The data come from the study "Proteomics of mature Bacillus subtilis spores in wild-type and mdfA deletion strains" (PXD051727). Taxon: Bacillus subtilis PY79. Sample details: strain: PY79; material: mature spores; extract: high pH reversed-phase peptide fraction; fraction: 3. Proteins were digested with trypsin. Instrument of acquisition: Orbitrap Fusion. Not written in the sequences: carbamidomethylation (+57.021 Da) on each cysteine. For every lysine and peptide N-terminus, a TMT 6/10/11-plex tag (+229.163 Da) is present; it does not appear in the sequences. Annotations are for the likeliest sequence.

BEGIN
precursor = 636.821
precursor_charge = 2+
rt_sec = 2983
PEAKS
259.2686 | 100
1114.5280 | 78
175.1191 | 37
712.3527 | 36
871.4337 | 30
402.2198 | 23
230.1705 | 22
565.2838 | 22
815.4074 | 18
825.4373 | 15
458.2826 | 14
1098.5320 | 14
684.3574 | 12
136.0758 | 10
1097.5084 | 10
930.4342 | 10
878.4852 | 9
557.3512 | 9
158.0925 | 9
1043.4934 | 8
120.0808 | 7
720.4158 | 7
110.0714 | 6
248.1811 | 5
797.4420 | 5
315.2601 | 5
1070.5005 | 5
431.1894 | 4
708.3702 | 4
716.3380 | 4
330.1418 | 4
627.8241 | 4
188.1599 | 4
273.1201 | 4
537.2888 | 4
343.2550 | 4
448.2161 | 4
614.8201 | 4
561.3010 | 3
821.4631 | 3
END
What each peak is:
y1	175.1191
y4	448.2161
y5	561.3010
y6	708.3702
y7	871.4337
b2	402.2198
b3	565.2838
b4	712.3527
b5	825.4373
b8	1098.5320
y1-17	158.0925
y2-17	273.1201
y3-17	330.1418
y4-17	431.1894
a3	537.2888
a4	684.3574
a5	797.4420
precursor-18^2+	627.8241
immonium F	120.0808
immonium Y	136.0758
intact tag	230.1705
Shortlist:
* GDYFLTGDR	90%
Formula: C54[13C]4H86N13[15N]O18 | Backbone bonds with an ion: 5 of 8 | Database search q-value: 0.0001 | Protein match: Uncharacterized acyl--CoA ligase YtcI (ytcI, C0SPB0) | Species: Bacillus subtilis | Observed mass: 1271.627 Da